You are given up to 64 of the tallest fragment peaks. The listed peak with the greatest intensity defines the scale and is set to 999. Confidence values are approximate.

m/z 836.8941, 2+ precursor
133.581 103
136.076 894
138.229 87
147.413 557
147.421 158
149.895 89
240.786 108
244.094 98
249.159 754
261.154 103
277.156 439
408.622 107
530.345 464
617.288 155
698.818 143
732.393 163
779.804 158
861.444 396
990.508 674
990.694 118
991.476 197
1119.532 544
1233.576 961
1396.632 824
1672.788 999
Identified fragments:
ion	m/z
immonium Y	136.08
int NE	244.09
a2	249.16
y3	261.15
b2	277.16
y5	530.35
y11 2+	617.29
y12 2+	698.82
y7	732.39
y8	861.44
y10	1119.53
y11	1233.58
y12	1396.63
precursor	1672.79
Peptide candidates:
  LYYNEEESDIRGGK - almost certain
Calculated mass: 1671.7740 Da; Mass error: -0.2 ppm; Matched intensity: 75%; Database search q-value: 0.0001

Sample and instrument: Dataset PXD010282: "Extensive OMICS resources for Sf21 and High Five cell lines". Species in the dataset: Spodoptera frugiperda and Trichoplusia ni. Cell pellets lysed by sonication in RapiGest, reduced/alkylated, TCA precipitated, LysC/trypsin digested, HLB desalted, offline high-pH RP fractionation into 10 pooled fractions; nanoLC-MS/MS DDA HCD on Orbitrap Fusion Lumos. Sample details: strain: High Five; material: cells; extract: tryptic peptides, high pH reversed-phase prefractionated; method: MaxQuant Andromeda peak list, HCD FTMS. The proteins were cleaved with trypsin. Peaks come from MaxQuant's processed lists, in which most multiply charged fragments are given as 1+.